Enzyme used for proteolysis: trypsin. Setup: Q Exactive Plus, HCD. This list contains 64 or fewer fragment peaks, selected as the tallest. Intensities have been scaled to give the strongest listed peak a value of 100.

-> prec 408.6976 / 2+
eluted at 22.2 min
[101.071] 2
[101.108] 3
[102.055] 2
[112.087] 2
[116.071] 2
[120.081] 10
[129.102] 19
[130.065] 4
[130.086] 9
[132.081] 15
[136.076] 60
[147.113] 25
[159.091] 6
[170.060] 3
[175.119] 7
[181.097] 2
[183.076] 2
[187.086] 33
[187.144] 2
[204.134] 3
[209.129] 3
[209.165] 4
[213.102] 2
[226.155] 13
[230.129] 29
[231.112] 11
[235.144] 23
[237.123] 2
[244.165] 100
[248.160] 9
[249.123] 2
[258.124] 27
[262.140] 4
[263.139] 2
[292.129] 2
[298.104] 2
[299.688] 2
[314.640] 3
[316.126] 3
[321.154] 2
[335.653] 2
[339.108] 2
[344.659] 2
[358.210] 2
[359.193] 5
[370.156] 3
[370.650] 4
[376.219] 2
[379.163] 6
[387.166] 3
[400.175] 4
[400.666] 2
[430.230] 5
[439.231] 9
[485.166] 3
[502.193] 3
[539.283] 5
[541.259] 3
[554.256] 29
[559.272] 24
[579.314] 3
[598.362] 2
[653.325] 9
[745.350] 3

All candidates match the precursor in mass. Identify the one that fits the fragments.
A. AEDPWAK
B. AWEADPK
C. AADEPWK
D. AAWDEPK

B (AWEADPK).

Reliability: 99%
Interpreted peaks: [(244.165, "y2"), (230.129, "a2"), (258.124, "b2"), (147.113, "y1"), (559.272, "y5"), (129.102, "y1-18"), (226.155, "y2-18"), (130.086, "y1-17"), (159.091, "Imm-W"), (359.193, "y3"), (430.230, "y4"), (387.166, "b3"), (502.193, "internal WEAD"), (745.350, "y6"), (541.259, "y5-18"), (101.108, "Imm-K"), (102.055, "Imm-E")]